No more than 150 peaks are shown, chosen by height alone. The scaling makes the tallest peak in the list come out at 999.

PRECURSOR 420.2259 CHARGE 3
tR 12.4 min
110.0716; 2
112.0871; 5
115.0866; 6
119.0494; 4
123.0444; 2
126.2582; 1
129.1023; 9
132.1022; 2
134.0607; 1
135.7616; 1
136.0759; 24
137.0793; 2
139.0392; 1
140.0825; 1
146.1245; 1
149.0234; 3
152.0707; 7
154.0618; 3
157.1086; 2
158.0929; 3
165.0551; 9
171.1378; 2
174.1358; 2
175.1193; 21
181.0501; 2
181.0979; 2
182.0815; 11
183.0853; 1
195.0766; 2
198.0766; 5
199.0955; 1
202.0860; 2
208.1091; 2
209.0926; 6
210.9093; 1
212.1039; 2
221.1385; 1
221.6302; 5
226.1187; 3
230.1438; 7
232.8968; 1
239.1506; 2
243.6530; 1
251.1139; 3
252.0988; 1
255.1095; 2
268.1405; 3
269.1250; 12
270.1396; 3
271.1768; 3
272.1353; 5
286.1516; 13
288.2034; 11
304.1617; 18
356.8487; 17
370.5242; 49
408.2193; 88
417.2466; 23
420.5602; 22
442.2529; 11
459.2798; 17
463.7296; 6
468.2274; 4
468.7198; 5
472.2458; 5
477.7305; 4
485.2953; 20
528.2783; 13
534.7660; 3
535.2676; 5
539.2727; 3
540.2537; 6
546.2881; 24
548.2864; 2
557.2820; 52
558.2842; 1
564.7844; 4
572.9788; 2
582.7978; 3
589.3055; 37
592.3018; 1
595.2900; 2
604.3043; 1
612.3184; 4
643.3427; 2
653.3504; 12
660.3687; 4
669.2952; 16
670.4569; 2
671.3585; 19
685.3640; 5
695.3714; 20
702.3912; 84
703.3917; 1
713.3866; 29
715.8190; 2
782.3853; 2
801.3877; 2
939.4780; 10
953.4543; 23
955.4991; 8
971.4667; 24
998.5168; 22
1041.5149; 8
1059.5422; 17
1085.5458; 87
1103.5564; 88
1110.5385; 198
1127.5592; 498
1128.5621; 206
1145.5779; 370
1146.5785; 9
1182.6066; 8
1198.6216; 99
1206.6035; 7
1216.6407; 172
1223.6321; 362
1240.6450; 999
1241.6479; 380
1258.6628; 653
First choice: ERRDREERL
Estimated confidence: confident, 99%
Modified residues: none
Elemental formula: C49H87N21O18
Calculated monoisotopic mass: 1257.6538 Da
Bonds covered: 7 of 8
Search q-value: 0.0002
Protein: Casein kinase I isoform delta (CSNK1D, P48730)
Taxon: Homo sapiens
Order taken from the database: E1-R2
Assigned peaks: 112.09 Imm-R-17 | 132.10 y1 | 221.63 b3^2 | 268.14 b2-18 | 269.13 b2-17 | 270.14 b4-18^2 | 271.18 y2-17 | 286.15 b2 | 288.20 y2 | 417.25 y3 | 442.25 b3 | 528.28 y4-18 | 539.27 b4-18 | 540.25 b4-17 | 546.29 y4 | 557.28 b4 | 558.28 b4 13C | 685.36 y5-17 | 695.37 b5-18 | 702.39 y5 | 703.39 y5 13C | 713.39 b5 | 953.45 b7-18 | 971.47 b7 | 1110.54 b8-17 | 1127.56 b8 | 1128.56 b8 13C | 1258.66 precursor

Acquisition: Sample organism: Homo sapiens. Recorded for this sample: material: primary tumor tissue (colon); clinical group: colorectal adenocarcinoma; extract: HLA class I peptides (W6/32 immunoprecipitation). Which protease was used? None; the peptides were measured undigested. The mass spectrometer used for acquisition was Orbitrap Ascend.